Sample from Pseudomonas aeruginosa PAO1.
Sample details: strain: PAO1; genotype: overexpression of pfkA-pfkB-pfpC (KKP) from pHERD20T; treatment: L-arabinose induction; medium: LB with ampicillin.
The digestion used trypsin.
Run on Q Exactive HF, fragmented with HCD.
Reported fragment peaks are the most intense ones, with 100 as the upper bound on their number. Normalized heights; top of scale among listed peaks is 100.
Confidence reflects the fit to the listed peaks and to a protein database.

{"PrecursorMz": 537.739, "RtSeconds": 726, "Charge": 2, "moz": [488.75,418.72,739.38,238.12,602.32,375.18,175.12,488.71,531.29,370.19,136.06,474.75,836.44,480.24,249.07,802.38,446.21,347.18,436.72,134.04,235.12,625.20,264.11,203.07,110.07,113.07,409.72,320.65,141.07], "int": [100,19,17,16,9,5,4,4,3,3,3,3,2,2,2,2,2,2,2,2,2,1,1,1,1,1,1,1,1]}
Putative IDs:
1) S[Phospho]APHAQVER - 0.99
Chemical formula: C41H68N15O17P; Matched intensity: 88%; Cleavages seen: 5 of 8; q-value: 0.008; Protein: Succinylornithine transaminase/acetylornithine aminotransferase (aruC, O30508); Location: 2-10; Order not shown by the fragments: S1-A2, Q6-E8
Annotated peaks:
110.07,H immonium
141.07,b2-H3PO4
175.12,y1
235.12,int. PH
238.12,b3-H3PO4
370.19,y6++
375.18,b4-H3PO4
409.72,y7-H2O++
418.72,y7++
446.21,b5-H3PO4
488.75,p-H3PO4++
531.29,y4
602.32,y5
739.38,y6
802.38,b8-H3PO4
836.44,y7